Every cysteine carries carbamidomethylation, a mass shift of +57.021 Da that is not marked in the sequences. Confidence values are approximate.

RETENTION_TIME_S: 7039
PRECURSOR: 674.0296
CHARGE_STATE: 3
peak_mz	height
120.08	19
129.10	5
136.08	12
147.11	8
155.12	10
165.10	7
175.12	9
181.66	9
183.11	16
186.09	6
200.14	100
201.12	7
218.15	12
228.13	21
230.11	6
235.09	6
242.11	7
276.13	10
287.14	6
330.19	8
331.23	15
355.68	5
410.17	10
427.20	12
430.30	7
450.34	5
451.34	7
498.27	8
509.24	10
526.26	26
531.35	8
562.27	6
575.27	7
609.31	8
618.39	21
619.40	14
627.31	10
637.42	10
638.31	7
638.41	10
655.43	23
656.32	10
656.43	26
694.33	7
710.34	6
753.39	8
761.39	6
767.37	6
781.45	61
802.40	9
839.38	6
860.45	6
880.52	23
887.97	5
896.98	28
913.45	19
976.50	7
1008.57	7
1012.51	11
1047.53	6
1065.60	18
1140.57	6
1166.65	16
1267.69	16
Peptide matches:
  NLPGSANVTTGQVYSTVIAK (very strong)
Modifications: none
Molecular formula: C88H146N24O30
Calculated monoisotopic mass: 2019.0637 Da
Mass error: +1.6 ppm
Bonds covered: 13 of 19
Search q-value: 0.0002
Protein: CTP synthase (pyrG, P9WHK7)
Organism: Mycobacterium tuberculosis
Residues the ladder does not order: N1-L2, P3-V8
Peak assignments:
* 147.11 = y1
* 218.15 = y2
* 331.23 = y3
* 430.30 = y4
* 531.35 = y5
* 618.39 = y6
* 781.45 = y7
* 880.52 = y8
* 1008.57 = y9
* 1065.60 = y10
* 1166.65 = y11
* 1267.69 = y12
* 896.98 = y18²⁺
* 228.13 = b2
* 753.39 = b8
* 1012.51 = b11
* 1140.57 = b12
* 129.10 = y1-H2O
* 201.12 = y2-NH3
* 887.97 = y18-H2O²⁺
* 200.14 = a2
* 186.09 = internal-AN
* 242.11 = internal-PGS
* 287.14 = internal-TGQ
* 427.20 = internal-PGSAN
* 526.26 = internal-PGSANV
* 136.08 = immonium Y

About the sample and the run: Source organism: Mycobacterium tuberculosis H37Rv. Digestion protease: trypsin. Analysis was carried out on Orbitrap Eclipse.